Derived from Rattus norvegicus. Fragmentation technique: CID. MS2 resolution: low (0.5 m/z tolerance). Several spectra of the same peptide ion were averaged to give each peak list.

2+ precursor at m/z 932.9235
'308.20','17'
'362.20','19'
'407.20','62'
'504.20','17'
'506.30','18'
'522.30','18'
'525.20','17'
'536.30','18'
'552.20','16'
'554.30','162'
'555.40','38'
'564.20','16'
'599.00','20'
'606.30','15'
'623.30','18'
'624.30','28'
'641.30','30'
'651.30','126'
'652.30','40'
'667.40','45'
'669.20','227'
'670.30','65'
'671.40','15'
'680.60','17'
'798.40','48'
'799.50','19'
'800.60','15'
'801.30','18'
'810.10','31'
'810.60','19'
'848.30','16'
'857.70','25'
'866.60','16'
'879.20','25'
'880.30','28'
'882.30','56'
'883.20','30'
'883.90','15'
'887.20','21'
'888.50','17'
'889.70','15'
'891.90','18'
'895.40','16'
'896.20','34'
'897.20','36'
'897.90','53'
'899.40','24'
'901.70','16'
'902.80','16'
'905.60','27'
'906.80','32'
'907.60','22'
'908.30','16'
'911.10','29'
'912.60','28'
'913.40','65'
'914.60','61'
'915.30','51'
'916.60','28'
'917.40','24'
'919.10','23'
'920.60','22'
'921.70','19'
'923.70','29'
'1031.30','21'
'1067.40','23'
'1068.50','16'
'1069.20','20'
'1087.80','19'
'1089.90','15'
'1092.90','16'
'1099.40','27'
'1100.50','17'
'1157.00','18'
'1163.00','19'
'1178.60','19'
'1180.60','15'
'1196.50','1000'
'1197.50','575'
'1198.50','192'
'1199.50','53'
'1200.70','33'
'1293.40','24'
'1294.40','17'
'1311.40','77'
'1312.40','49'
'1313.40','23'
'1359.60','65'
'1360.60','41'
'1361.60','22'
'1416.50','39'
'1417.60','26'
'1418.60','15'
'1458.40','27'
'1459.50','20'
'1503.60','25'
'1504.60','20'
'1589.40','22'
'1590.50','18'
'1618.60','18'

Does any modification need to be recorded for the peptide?
Modifications to report: none.

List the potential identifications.
VFDSGYPWDMIFMTR, 99%

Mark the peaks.
mz,ion
407.20,y3
554.30,y4
555.40,y4 M+1
641.30,a6
651.30,b6-H2O
652.30,b6-H2O M+1
667.40,y5
669.20,b6
670.30,b6 M+1
798.40,y6
799.50,y6 M+1
913.40,y7
1067.40,b9
1068.50,b9 M+1
1099.40,y8
1100.50,y8 M+1
1196.50,y9
1197.50,y9 M+1
1198.50,b10
1199.50,b10 M+1
1359.60,y10
1360.60,y10 M+1
1503.60,y12
1504.60,y12 M+1

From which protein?
Flavin-containing monooxygenase 1 (Fmo1, P36365), residues 224 to 238.

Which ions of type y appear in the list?
y3, y4, y5, y6, y7, y8, y9, y10 and y12.

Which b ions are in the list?
b6, b9 and b10.

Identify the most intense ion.
For m/z 1196.50, the assignment is y9: the last 9 residues (PWDMIFMTR), charge 1+.